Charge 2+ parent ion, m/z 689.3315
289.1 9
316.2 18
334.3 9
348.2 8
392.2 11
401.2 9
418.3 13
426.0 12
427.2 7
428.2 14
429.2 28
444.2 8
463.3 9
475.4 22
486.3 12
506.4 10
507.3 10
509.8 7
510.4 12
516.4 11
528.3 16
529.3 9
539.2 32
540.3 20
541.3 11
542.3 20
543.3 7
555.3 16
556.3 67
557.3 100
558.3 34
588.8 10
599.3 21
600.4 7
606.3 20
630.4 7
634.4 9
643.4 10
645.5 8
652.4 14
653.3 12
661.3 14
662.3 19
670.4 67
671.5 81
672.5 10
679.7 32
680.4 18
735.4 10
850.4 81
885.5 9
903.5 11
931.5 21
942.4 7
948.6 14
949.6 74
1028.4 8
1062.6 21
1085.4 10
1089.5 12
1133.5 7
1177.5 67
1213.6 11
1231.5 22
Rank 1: TVDIVDEMGEAAK (confidence 99%)
Modified residues: none; Elemental formula: C57H96N14O23S; Monoisotopic mass: 1376.6493 Da; Precursor mass error: -0.7 ppm; Backbone bonds with an ion: 10 of 12; From protein: DNA-directed RNA polymerase subunit beta' (rpoC, Q8A470); Position in protein: 966-978; Measured neutral mass: 1376.648 Da; Order not fixed by the main ion series: T1-V2
Peak annotations:
850.4  y8+
949.6  y9+
1177.5  y11+
429.2  b4+
1231.5  b12+
475.4  y5+ or y9++
1062.6  y10+
606.3  y6+
316.2  b3+
680.4  precursor-H2O++
528.3  b5+
418.3  y4+
510.4  b5-H2O+
1089.5  b10+
1213.6  b12-H2O+
903.5  b8+
735.4  y7+
643.4  b6+
289.1  y3+
885.5  b8-H2O+
401.2  a4+ or y4-NH3+
942.4  b9-H2O+

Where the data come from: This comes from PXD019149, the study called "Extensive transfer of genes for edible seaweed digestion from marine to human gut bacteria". The origin of the sample is Bacteroides thetaiotaomicron. Experimental condition: strain: 3731. The digestion used trypsin. Mass spectrometer: LTQ Orbitrap Classic. Fragments were measured at unit resolution, so match them within 0.5 m/z.